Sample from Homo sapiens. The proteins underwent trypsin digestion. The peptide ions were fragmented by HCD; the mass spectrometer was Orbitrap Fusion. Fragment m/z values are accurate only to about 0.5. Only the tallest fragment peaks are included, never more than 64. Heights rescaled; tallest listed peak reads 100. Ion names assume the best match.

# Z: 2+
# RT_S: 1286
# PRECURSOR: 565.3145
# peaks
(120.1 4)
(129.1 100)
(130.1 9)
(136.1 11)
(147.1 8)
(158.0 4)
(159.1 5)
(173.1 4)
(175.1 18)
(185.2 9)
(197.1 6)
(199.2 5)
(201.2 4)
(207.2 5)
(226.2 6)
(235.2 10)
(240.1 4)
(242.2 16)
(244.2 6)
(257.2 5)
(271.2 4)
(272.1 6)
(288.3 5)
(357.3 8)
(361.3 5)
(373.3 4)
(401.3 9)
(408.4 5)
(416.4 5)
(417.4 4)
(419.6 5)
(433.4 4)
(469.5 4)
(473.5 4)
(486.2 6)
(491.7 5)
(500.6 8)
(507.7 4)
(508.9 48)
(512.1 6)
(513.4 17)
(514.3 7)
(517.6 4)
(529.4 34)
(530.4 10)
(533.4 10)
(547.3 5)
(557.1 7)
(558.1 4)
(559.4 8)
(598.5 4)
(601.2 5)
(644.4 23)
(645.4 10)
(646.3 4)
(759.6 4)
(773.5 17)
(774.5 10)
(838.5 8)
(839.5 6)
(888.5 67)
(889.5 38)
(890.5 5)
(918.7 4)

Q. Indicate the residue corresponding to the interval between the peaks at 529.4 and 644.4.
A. Gap 115.0: aspartate (D), residue mass 115.0.

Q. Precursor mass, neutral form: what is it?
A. The m/z less the proton mass (1.00728), all multiplied by 2, is 1128.614 Da.

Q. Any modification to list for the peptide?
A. No, none to report.

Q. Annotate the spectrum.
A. 175.1 = y1 | 271.2 = y2-NH3 | 288.3 = y2 | 357.3 = b3 | 416.4 = y3 | 486.2 = b4 | 529.4 = y4 | 530.4 = y4 M+1 | 601.2 = b5 | 644.4 = y5 | 645.4 = y5 M+1 | 773.5 = y6 | 774.5 = y6 M+1

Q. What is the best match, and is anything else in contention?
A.
  ELNEDLKLR: 99%